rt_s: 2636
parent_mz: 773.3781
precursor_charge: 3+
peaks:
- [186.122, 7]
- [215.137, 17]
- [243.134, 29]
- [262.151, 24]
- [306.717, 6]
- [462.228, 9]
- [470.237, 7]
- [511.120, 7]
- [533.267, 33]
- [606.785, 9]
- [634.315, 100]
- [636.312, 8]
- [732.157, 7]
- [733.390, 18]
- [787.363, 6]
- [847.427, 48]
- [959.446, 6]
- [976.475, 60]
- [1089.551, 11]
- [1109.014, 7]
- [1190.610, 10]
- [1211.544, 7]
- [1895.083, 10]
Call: LESTQNNLNNTLENVTAAESR, likely, 65%; alternatively LESTQNNLNNTIENVTAAESR, long shot, 30%
Precursor neutral mass: 2317.112 Da
Peak labels, assuming the first: y2 +SR (262.151) | y4 +AE (462.228) | y5 +A (533.267) | y6 +T (634.315) | y7 +V (733.390) | y8 +N (847.427) | y9 +E (976.475) | y10 +L (1089.551) | y11 +T (1190.610) | b2 +LE (243.134) | b7 (787.363) | y9-NH3 (959.446) | a2 (215.137) | int(QNNL) (470.237)

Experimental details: Origin (species): Clostridioides difficile 630. Recorded for this sample: strain: 630Δerm; genotype: wild type; material: cells; medium: brain heart infusion; treatment: none (control, before nisin); time: 0 min; extract: membrane fraction; method: Q Exactive, top10 DDA. Digestion of the proteins employed trypsin. The fragmentation method was HCD.